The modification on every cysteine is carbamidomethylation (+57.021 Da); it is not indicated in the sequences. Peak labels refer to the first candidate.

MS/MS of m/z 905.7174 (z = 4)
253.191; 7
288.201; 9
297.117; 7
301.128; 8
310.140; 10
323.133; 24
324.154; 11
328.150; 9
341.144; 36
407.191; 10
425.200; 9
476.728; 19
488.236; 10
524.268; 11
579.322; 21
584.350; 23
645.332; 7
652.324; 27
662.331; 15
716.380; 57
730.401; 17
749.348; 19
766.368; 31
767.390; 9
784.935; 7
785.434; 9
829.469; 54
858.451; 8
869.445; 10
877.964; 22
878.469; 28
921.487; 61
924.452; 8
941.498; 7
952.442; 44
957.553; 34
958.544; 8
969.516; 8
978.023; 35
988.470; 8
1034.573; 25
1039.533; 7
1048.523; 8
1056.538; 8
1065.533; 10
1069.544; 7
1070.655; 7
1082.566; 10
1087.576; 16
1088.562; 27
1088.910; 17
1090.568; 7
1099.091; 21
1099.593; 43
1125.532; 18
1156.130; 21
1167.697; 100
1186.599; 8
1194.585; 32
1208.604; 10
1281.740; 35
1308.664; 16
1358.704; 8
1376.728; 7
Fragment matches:
- 288.201: y(2) +LR
- 579.322: y(4) +YQ
- 716.380: y(5) +H
- 829.469: y(6) +L
- 957.553: y(7) +K
- 1070.655: y(8) +L
- 1167.697: y(9) +P
- 584.350: y(9)^2
- 1281.740: y(10) +N
- 784.935: y(12)^2 +TW
- 877.964: y(14)^2 +GE
- 921.487: y(15)^2 +S
- 978.023: y(16)^2 +L
- 1034.573: y(17)^2 +L
- 1099.091: y(18)^2 +E
- 869.445: y(14)-NH3^2
- 969.516: y(16)-NH3^2
- 1090.568: y(18)-NH3^2
- 341.144: b(3)-H2O
- 301.128: internal NW
- 310.140: internal PET-H2O
- 324.154: internal PPE
- 328.150: internal PET
- 425.200: internal PPET
- 524.268: internal PPETV
- 652.324: internal PPETVQ
- 785.434: y(12)^2 M+1
- 878.469: y(14)^2 M+1
- 1099.593: y(18)^2 M+1
Match: ETQPPETVQNWIELLSGETWNPLKLHYQLR
Posterior probability: 90%
Mods: none | Elemental formula: C165H251N43O49 | Precursor error: -1.8 ppm | Matched intensity: 60% | Bond coverage: 14 of 29 | Protein's organism: Homo sapiens | Precursor neutral mass: 3618.840 Da

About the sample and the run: Organism(s): Homo sapiens. Proteolysis was carried out with trypsin. The data were collected using HCD fragmentation.